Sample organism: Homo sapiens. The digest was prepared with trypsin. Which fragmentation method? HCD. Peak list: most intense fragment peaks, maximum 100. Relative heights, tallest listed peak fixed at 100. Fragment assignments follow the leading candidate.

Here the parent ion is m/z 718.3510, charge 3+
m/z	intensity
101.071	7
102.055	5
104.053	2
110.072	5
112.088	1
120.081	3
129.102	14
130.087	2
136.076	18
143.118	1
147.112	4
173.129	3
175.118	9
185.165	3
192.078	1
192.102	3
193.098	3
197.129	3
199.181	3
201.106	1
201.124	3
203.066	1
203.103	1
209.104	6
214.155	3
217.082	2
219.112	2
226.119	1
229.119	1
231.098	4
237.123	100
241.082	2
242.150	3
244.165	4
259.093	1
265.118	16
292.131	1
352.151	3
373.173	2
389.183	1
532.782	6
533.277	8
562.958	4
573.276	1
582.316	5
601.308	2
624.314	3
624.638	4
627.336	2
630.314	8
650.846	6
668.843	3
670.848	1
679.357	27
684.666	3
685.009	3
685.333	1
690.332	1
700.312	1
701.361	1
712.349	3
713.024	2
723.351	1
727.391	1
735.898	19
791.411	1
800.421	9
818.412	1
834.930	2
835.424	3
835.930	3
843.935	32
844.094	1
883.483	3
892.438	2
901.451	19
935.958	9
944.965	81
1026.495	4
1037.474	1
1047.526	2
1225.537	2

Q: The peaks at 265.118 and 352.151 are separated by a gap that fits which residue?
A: The separation is 87.033, consistent with serine (S) at residue mass 87.032.

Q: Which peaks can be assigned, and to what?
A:
175.118 y1 +R
532.782 y9++
582.316 y10++ +V
650.846 y11++ +H
679.357 y12++ +G
735.898 y13++ +L
800.421 y14++ +E
843.935 y15++ +S
901.451 y16++ +D
944.965 y17++ +S
630.314 y17+++
1026.495 y18++ +Y
684.666 y18+++
265.118 b2 +TY
352.151 b3 +S
627.336 y5-NH3
1047.526 y9-NH3
670.848 y12-NH3++
727.391 y13-NH3++
791.411 y14-H2O++
834.930 y15-H2O++
835.424 y15-NH3++
892.438 y16-H2O++
935.958 y17-H2O++
237.123 a2
712.349 precursor-H2O+++
203.066 internal-SD
214.155 internal-LQ-CO
217.082 internal-SE
242.150 internal-LQ
101.071 imm. Q
102.055 imm. E
110.072 imm. H
112.088 imm. R-NH3
136.076 imm. Y
835.930 y15-NH3++ isotope

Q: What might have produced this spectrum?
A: TYSDSELGHVGSYLQGQRR
Confidence: firm, 99%